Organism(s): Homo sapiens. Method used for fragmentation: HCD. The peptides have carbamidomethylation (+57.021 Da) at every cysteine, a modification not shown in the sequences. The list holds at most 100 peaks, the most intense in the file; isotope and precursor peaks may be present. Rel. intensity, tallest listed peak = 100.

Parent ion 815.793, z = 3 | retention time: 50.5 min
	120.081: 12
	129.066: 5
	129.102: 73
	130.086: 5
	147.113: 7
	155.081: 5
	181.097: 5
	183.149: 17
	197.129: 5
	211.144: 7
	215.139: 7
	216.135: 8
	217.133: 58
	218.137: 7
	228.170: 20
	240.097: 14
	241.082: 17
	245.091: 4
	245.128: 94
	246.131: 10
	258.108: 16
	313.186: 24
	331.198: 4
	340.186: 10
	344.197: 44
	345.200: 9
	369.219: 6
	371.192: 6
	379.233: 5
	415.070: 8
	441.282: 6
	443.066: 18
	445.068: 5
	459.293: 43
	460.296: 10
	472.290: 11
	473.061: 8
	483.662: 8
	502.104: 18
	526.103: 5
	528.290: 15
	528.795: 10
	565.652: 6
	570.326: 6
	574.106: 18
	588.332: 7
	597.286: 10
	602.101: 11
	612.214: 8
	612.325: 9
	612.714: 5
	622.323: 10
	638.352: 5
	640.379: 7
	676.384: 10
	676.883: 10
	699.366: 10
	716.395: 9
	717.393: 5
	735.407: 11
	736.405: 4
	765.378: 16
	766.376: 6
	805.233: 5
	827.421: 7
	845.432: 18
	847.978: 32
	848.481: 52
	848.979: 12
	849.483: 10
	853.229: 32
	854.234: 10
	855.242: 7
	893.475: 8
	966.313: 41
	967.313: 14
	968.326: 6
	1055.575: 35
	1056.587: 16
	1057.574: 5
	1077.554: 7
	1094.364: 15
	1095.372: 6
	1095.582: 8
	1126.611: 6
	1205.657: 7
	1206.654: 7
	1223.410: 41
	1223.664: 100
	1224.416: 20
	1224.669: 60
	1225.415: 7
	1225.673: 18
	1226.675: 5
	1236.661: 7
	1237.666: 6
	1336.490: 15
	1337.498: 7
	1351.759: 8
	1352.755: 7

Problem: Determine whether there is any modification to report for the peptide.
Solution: None.

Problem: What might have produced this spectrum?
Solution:
1. PGLQELIPFVKPAPIEQEPSKK (confidence 99%)

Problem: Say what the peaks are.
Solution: 120.08 imm F, 129.10 y1-H2O+, 130.09 y1-NH3+, 147.11 y1+, 155.08 b2+, 313.19 int. PSK, 340.19 int. PIE, 344.20 int. PFV, 345.20 int. PFV isotope, 371.19 int. LQE, 379.23 int. PAPI, 441.28 y4-H2O+, 459.29 y4+, 460.30 y4+ isotope, 472.29 int. PFVK, 528.29 y9++, 528.80 y9++ isotope, 570.33 y5-H2O+, 588.33 y5+, 597.29 int. PIEQE, 612.33 y11++, 638.35 b6+, 640.38 int. PFVKPA, 676.38 y12++, 676.88 y12++ isotope, 699.37 y6-NH3+, 716.40 y6+, 717.39 y6+ isotope, 827.42 y7-H2O+, 845.43 y7+, 847.98 y15++, 848.48 b8+, 849.48 b8+ isotope, 1055.58 y9+, 1056.59 y9+ isotope, 1126.61 y10+, 1205.66 y11-H2O+, 1206.65 y11-NH3+, 1223.66 y11+, 1224.67 y11+ isotope, 1225.67 y11+ 2nd isotope, 1226.68 y11+ 3rd isotope, 1351.76 y12+, 1352.76 y12+ isotope